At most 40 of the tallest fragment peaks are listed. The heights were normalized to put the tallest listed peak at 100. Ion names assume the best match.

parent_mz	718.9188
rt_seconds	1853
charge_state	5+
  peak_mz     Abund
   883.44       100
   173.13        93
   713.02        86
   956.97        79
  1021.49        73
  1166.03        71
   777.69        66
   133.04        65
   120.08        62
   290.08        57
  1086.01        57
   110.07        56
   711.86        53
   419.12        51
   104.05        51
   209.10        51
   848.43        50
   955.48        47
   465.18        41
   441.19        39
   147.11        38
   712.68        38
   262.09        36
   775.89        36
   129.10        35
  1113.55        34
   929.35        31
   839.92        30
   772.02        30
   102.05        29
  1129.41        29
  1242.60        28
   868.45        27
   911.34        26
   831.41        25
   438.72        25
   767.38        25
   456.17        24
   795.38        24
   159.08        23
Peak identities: 147.11: y1 +K, 173.13: y3++ +VV, 711.86: y12++, 775.89: y13++ +Q, 839.92: y14++ +Q, 883.44: y15++ +S, 956.97: y16++ +F, 1021.49: y17++ +E, 1086.01: y18++ +E, 1166.03: y19++ +C[Carbamidomethyl], 777.69: y19+++, 929.35: b8, 465.18: b8++, 129.10: y1-H2O, 767.38: y13-NH3++, 831.41: y14-NH3++, 911.34: b8-H2O, 456.17: b8-H2O++, 1129.41: b10-H2O, 262.09: int. TC[Carbamidomethyl], 290.08: int. C[Carbamidomethyl]E, 419.12: int. C[Carbamidomethyl]EE, 102.05: immonium E, 104.05: immonium M, 110.07: immonium H, 120.08: immonium F, 133.04: immonium C(cam)
Suggested sequence: STC[Carbamidomethyl]HNQNSMSIC[Carbamidomethyl]EEFSQQADDKGC[Carbamidomethyl]FRQVVK
Probability correct: 90%
PTMs: carbamidomethylation on C3, carbamidomethylation on C12 and carbamidomethylation on C24; Elemental formula: C145H228N46O53S4; Mass error: +3.7 ppm; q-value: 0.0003

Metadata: Species sampled: Mus musculus. Conditions of this sample: material: blood plasma. Digestion protease: trypsin. Fragmentation mode: HCD.